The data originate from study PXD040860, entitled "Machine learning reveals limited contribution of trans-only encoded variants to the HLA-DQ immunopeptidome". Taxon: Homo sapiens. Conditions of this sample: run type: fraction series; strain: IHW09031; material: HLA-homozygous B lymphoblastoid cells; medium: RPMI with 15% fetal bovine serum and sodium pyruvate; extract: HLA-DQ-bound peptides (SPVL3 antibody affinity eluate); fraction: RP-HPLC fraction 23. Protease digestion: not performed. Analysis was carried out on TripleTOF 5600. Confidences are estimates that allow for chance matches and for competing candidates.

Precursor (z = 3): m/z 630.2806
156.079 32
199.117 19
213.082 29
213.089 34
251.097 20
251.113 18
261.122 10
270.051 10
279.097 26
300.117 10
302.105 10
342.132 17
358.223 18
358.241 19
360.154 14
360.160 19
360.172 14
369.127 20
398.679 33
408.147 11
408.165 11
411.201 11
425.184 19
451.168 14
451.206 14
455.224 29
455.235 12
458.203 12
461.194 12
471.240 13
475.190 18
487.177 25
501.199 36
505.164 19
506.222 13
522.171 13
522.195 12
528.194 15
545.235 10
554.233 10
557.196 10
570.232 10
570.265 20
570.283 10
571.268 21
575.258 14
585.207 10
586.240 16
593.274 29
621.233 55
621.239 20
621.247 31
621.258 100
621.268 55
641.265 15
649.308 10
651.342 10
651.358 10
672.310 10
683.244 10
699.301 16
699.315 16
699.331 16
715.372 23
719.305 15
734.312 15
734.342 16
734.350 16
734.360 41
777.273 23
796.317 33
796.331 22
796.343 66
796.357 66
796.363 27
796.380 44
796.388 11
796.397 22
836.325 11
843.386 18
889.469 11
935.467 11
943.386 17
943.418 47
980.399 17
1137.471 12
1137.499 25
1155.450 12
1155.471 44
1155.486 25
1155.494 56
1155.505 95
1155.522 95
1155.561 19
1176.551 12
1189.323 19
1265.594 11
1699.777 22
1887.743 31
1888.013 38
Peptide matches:
* DYENVIPDFPEDEGIH [firm]
Mods: none | Chemical formula: C84H117N19O31 | Share of listed intensity explained: 17% | Bonds covered: 9 of 15 | Protein: B-cell receptor CD22 (CD22, P20273) | Order not shown by the fragments: D1-Y2, N4-V5, P7-D8, E11-D12, E13-I15
Identified fragments:
mz,ion
156.079,y1+
279.097,b2+
398.679,y7++
408.147,b3+
455.224,y4+
505.164,b4-NH3+
621.247,b5+
699.301,y6+
734.342,b6+
796.343,y7+
943.418,y8+
1137.471,y10-H2O+
1155.494,y10+